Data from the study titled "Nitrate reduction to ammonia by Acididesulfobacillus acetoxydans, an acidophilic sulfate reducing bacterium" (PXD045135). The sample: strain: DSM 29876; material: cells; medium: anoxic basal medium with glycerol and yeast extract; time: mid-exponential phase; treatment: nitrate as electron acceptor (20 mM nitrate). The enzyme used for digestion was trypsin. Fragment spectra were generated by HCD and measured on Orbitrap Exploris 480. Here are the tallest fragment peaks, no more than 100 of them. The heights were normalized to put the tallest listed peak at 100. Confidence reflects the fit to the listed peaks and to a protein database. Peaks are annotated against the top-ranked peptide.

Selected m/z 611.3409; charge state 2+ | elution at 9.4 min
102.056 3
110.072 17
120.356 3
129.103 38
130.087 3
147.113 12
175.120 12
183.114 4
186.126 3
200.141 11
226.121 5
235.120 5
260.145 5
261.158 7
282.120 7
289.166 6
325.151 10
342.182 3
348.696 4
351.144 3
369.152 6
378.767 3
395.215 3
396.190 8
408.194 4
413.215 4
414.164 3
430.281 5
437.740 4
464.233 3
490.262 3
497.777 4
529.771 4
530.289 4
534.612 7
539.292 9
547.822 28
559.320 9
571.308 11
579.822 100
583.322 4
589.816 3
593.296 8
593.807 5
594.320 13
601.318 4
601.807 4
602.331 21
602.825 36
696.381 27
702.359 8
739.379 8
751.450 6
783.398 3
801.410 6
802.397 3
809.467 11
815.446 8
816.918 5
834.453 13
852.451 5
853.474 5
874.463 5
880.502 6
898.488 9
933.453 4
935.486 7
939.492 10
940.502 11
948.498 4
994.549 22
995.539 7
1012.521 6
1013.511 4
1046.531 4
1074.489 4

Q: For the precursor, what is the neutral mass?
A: 1220.667 Da, obtained as 2 × (m/z − 1.00728).

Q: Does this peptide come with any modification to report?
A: No, there is none to report.

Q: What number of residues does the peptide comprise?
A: 11 residues.

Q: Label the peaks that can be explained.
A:
| m/z | ion |
|---|---|
| 602.825 | p-NH3++ |
| 696.381 | y6+ |
| 994.549 | y9+ |
| 602.331 | p-H2O++ |
| 110.072 | immonium H |
| 175.120 | y1+ |
| 200.141 | a2+ |
| 809.467 | y7+ |
| 325.151 | b3-NH3+ |
| 559.320 | y5+ |
| 396.190 | b4-NH3+ |
| 880.502 | y8+ |
| 430.281 | y4+ |
| 413.215 | b4+ |
| 948.498 | b9+ |
| 497.777 | y9++ |
| 348.696 | y6++ |
| 342.182 | b3+ |
| 102.056 | immonium E |

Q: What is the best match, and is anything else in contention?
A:
#1 QVNAIHEGVVR: 0.99

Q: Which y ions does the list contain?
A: y1, y4, y5, y6, y7, y8 and y9.

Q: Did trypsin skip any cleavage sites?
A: None were missed.

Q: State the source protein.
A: Methyltransferase (DEACI_1356, A0A8S0W2U9), residues 21 to 31.

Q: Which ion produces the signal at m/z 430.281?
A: The signal at m/z 430.281 corresponds to y4+, namely the last 4 residues (GVVR), charge 1+.